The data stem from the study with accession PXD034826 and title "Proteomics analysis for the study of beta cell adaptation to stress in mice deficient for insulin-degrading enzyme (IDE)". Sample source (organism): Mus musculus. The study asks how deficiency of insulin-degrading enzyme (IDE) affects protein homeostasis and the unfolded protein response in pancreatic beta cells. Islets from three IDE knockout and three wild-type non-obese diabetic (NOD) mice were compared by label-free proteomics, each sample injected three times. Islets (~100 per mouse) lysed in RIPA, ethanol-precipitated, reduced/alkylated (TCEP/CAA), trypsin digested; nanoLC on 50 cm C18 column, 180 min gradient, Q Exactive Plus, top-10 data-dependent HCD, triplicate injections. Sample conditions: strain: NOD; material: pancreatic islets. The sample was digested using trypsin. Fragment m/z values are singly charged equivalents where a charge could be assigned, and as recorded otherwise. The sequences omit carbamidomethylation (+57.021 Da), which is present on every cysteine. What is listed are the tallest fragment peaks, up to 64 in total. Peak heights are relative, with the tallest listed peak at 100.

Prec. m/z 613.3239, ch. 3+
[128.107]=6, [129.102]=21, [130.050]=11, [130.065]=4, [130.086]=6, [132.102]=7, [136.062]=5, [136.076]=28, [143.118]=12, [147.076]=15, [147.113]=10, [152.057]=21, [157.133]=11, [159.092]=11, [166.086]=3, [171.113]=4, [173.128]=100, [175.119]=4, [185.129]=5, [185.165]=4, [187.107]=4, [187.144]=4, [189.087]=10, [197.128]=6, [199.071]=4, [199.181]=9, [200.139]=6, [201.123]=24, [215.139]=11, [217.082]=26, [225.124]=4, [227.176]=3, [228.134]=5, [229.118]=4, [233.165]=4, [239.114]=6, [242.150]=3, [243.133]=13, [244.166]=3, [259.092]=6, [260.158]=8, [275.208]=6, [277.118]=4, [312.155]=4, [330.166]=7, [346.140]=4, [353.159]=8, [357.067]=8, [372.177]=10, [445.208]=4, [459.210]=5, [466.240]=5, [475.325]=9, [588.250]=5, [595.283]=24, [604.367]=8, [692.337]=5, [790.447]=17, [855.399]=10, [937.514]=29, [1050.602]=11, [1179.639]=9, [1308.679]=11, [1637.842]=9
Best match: EELEPAGWRARLPEGK
Chance of being right: 60%
Assignments:
ion	m/z
y1-H2O	129.10
y1-NH3	130.09
y1	147.11
imm W	159.09
y2-NH3	187.11
b2	259.09
b3	372.18
y14(2+)	790.45